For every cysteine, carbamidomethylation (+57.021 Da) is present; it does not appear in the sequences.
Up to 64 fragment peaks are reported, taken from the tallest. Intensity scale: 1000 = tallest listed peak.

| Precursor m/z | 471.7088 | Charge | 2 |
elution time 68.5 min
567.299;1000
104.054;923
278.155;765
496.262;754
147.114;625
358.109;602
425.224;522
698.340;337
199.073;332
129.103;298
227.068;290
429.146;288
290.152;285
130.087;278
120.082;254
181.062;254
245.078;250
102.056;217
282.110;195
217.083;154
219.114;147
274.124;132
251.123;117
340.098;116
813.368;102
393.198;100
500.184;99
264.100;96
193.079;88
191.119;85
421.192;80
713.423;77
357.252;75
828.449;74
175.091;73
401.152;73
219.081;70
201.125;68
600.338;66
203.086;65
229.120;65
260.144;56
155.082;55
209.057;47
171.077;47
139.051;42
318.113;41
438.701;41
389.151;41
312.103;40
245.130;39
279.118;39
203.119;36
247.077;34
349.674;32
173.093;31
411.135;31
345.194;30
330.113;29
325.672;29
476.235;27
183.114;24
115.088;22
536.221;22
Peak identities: y1 +K = 147.114; y2 +M = 278.155; y3 +F = 425.224; y4 +A = 496.262; y5 +A = 567.299; y6 +M = 698.340; y6²⁺ = 349.674; y7 +D = 813.368; b2 +ED = 245.078; y1-H2O = 129.103; y1-NH3 = 130.087; y2-H2O = 260.144; b2-H2O = 227.068; b3-H2O = 358.109; b4-H2O = 429.146; b5-H2O = 500.184; a1 = 102.056; a2 = 217.083; int(MA-CO) = 175.091; int(AF-CO) = 191.119; int(MA) = 203.086; int(DM-CO) = 219.081; int(AF) = 219.114; int(DM) = 247.077; int(FM-CO) = 251.123; int(MAA) = 274.124; int(FM) = 279.118; int(AAF) = 290.152; int(DMA) = 318.113; int(DMAA) = 389.151; int(MAAF) = 421.192; immonium M = 104.054; immonium F = 120.082
Assignment: EDMAAFMK [confident, 99%]
PTMs: none; Theoretical neutral mass: 941.3987 Da; Share of listed intensity explained: 80%; Protein: 14-3-3 protein sigma (SFN, P31947); Protein's organism: Homo sapiens

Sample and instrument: Sample origin: Homo sapiens. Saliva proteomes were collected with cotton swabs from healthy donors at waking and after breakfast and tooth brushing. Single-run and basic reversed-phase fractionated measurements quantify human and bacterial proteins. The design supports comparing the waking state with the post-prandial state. Sample conditions: material: saliva; clinical group: healthy; fraction: 2. Fragmentation by HCD.